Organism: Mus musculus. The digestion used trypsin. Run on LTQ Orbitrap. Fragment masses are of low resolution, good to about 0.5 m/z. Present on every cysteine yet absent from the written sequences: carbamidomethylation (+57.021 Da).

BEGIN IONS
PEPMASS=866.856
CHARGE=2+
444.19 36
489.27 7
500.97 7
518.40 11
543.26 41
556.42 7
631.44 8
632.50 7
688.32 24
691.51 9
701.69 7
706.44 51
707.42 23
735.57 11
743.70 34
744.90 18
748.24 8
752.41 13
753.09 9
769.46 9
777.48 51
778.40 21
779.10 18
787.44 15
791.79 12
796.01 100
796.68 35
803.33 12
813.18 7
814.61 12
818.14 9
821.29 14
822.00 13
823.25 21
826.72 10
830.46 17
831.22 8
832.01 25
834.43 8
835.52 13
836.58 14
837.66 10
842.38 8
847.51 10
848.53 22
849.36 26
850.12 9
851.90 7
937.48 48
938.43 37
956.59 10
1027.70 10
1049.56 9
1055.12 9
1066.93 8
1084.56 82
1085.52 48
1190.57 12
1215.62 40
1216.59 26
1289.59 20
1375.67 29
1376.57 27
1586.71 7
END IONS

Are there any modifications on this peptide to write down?
No modifications to list.

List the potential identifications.
* AASQCMFCAYVCHK (confidence 0.99)

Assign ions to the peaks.
444.19 (y3), 518.40 (b5), 543.26 (y4), 631.44 (b6-H2O), 688.32 (y10^2 or y5-H2O), 706.44 (y5), 707.42 (y5 13C), 752.41 (y11^2), 777.48 (y6), 796.01 (y12^2), 937.48 (y7), 938.43 (y7 13C), 1084.56 (y8), 1085.52 (y8 13C), 1190.57 (b10), 1215.62 (y9), 1216.59 (y9 13C), 1289.59 (b11), 1375.67 (y10), 1376.57 (y10 13C), 1586.71 (b13)

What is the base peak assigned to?
m/z 796.01 is labelled y12^2, which refers to the last 12 residues (SQCMFCAYVCHK), charge 2+.

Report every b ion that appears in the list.
b5, b10, b11 and b13.

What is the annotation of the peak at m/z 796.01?
m/z 796.01 is assigned as y12^2, that is, the last 12 residues (SQCMFCAYVCHK), charge 2+.

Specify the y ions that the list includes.
y3, y4, y5, y6, y7, y8, y9, y10, y11 and y12.